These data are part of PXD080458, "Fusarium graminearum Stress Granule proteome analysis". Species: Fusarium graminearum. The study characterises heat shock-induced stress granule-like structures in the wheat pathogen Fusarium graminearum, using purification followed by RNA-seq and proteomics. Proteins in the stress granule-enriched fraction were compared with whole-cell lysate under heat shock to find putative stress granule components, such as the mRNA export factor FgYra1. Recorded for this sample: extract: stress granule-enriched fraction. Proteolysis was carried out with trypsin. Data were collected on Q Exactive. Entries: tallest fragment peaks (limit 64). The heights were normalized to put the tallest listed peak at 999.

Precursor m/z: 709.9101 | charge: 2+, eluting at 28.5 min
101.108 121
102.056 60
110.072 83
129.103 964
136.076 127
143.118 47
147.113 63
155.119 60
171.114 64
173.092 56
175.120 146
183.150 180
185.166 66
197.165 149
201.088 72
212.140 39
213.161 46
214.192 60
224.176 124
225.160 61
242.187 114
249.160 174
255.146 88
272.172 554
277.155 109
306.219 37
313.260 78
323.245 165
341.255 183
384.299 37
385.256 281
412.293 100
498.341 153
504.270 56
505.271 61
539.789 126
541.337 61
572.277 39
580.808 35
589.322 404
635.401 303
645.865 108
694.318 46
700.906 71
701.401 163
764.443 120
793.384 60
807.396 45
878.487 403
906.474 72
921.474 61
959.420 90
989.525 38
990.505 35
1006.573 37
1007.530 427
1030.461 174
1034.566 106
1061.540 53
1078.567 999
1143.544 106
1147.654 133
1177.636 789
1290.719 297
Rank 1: KLVAENEHLLPR
How sure: 99%
Alternatives: -
Elemental formula: C63H107N19O18; Share of listed intensity explained: 74%; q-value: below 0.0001; Precursor neutral mass: 1417.806 Da
Matched peaks:
101.108 121 a1
102.056 60 imm. E
110.072 83 imm. H
129.103 964 none
136.076 127 none
143.118 47 internal VA-CO
147.113 63 none
155.119 60 none
171.114 64 internal VA
173.092 56 internal AE-CO
175.120 146 y1
183.150 180 none
185.166 66 internal LV-CO
197.165 149 none
201.088 72 internal AE
212.140 39 none
213.161 46 internal LV
214.192 60 a2
224.176 124 b2-H2O
225.160 61 b2-NH3
242.187 114 b2
249.160 174 none
255.146 88 y2-NH3
272.172 554 y2
277.155 109 none
306.219 37 none
313.260 78 a3
323.245 165 b3-H2O
341.255 183 b3
384.299 37 a4
385.256 281 y3
412.293 100 b4
498.341 153 y4
504.270 56 y8++
505.271 61 none
539.789 126 y9++
541.337 61 b5
572.277 39 none
580.808 35 y10-NH3++
589.322 404 y10++
635.401 303 y5
645.865 108 y11++
694.318 46 none
700.906 71 prec-H2O++
701.401 163 prec-NH3++
764.443 120 y6
793.384 60 none
807.396 45 none
878.487 403 y7
906.474 72 none
921.474 61 b8
959.420 90 none
989.525 38 y8-H2O
990.505 35 y8-NH3
1006.573 37 a9
1007.530 427 y8
1030.461 174 none
1034.566 106 b9
1061.540 53 y9-NH3
1078.567 999 y9
1143.544 106 none
1147.654 133 b10
1177.636 789 y10
1290.719 297 y11